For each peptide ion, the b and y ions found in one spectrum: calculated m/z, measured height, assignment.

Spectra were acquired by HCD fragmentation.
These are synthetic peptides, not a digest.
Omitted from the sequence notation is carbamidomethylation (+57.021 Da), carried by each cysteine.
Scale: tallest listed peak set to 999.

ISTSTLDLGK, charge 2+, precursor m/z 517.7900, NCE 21
147.113 | 10 = y1
201.123 | 789 = b2
204.134 | 70 = y2
302.171 | 30 = b3
317.218 | 80 = y3
389.203 | 30 = b4
417.732 | 220 = y8++
432.245 | 70 = y4
461.248 | 60 = y9++
490.251 | 30 = b5
545.329 | 100 = y5
603.335 | 10 = b6
646.377 | 170 = y6
718.362 | 30 = b7
733.409 | 300 = y7
831.446 | 10 = b8
834.457 | 999 = y8
921.489 | 609 = y9

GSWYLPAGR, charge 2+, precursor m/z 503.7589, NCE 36
145.061 | 20 = b2
175.119 | 100 = y1
200.619 | 40 = y4++
232.140 | 30 = y2
303.178 | 30 = y3
331.140 | 80 = b3
400.230 | 999 = y4
494.203 | 10 = b4
513.314 | 569 = y5
676.378 | 679 = y6
862.457 | 60 = y7

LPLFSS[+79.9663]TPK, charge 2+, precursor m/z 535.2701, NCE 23
211.144 | 230 = b2
244.166 | 50 = y2
324.228 | 110 = b3
345.213 | 30 = y3
471.297 | 70 = b4
478.728 | 999 = y8++
512.212 | 20 = y4
558.329 | 10 = b5
599.244 | 80 = y5
746.312 | 180 = y6
826.375 | 20 = b7
859.396 | 270 = y7
956.449 | 80 = y8

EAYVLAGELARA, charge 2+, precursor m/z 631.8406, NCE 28
201.087 | 410 = b2
246.156 | 80 = y2
317.193 | 90 = y3
364.150 | 889 = b3
400.735 | 30 = y8++
430.277 | 120 = y4
463.219 | 370 = b4
531.801 | 40 = y10++
559.320 | 100 = y5
576.303 | 130 = b5
616.341 | 969 = y6
647.340 | 90 = b6
687.378 | 999 = y7
704.361 | 20 = b7
800.462 | 959 = y8
833.404 | 10 = b8
899.531 | 240 = y9
1062.594 | 150 = y10

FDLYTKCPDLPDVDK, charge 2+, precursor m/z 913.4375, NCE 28
147.113 | 170 = y1
262.140 | 360 = y2
263.103 | 260 = b2
361.208 | 260 = y3
376.187 | 579 = b3
476.235 | 80 = y4
529.745 | 10 = y9++
539.250 | 130 = b4
573.288 | 999 = y5
593.792 | 70 = y10++
627.297 | 30 = b10++
640.298 | 180 = b5
644.316 | 190 = y11++
686.372 | 629 = y6
725.848 | 280 = y12++
733.337 | 10 = b12++
768.393 | 120 = b6
782.390 | 749 = y13++
801.399 | 70 = y7
839.903 | 110 = y14++
898.452 | 979 = y8
928.423 | 539 = b7
1058.482 | 819 = y9
1140.503 | 290 = b9
1186.577 | 380 = y10
1253.587 | 280 = b10
1287.625 | 460 = y11
1450.688 | 100 = y12
1465.667 | 100 = b12
1564.735 | 60 = b13
1679.762 | 40 = b14

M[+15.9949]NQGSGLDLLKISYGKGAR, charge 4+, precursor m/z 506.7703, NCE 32
175.119 | 83 = y1
244.651 | 125 = y5++
262.086 | 333 = b2
303.178 | 416 = y3
326.182 | 125 = y6++
364.889 | 83 = y10+++
369.698 | 166 = y7++
390.144 | 166 = b3
402.584 | 208 = y11+++
426.240 | 291 = y8++
431.272 | 83 = y4
440.926 | 250 = y12+++
478.621 | 166 = y13+++
488.294 | 500 = y5
490.288 | 874 = y9++
497.628 | 624 = y14+++
526.638 | 375 = y15+++
545.646 | 583 = y16+++
546.830 | 624 = y10++
591.219 | 83 = b6
603.372 | 375 = y11++
651.357 | 208 = y6
660.885 | 999 = y12++
717.427 | 83 = y13++
738.389 | 583 = y7
745.938 | 375 = y14++
789.454 | 125 = y15++
817.965 | 208 = y16++
819.330 | 83 = b8
851.473 | 416 = y8
979.568 | 125 = y9

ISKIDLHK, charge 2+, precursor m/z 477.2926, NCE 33
147.113 | 539 = y1
201.123 | 669 = b2
284.172 | 519 = y2
313.187 | 20 = y5++
329.218 | 130 = b3
377.235 | 290 = y6++
397.256 | 589 = y3
404.240 | 30 = b7++
420.751 | 679 = y7++
442.302 | 120 = b4
512.283 | 599 = y4
557.329 | 250 = b5
625.367 | 999 = y5
670.413 | 60 = b6
753.462 | 410 = y6
807.472 | 80 = b7
840.494 | 889 = y7